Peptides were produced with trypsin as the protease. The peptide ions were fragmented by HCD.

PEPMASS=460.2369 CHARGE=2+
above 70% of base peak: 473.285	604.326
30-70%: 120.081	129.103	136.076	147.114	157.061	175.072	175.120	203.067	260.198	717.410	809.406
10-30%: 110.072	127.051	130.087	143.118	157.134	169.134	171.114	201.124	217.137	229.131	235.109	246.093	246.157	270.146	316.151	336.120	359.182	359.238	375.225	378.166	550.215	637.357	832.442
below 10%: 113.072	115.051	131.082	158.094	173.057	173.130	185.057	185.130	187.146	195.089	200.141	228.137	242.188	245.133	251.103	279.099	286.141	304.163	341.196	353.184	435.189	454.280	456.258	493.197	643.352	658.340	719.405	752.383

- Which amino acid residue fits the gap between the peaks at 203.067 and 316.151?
  For a gap of 113.084, the match is leucine or isoleucine (L/I), with residue mass 113.084.

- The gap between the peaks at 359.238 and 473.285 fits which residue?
  Gap 114.047: asparagine (N), residue mass 114.043.

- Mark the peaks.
  604.326: y5+; 473.285: y4+; 717.410: y6+; 203.067: b2+; 175.120: y1+; 175.072: a2+; 246.157: y2+; 316.151: b3+; 359.238: y3+; 229.131: y2-NH3+; 832.442: y7+; 456.258: y4-NH3+; 185.057: b2-H2O+; 158.094: y1-NH3+

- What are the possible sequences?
  SDLMNIAR
Certainty: confident

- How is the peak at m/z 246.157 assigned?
  The signal at m/z 246.157 corresponds to y2+, namely the last 2 residues (AR), charge 1+.

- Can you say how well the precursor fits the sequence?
  The error is -0.1 ppm, given a calculated m/z of 460.2369.

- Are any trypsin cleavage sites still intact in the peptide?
  No missed sites.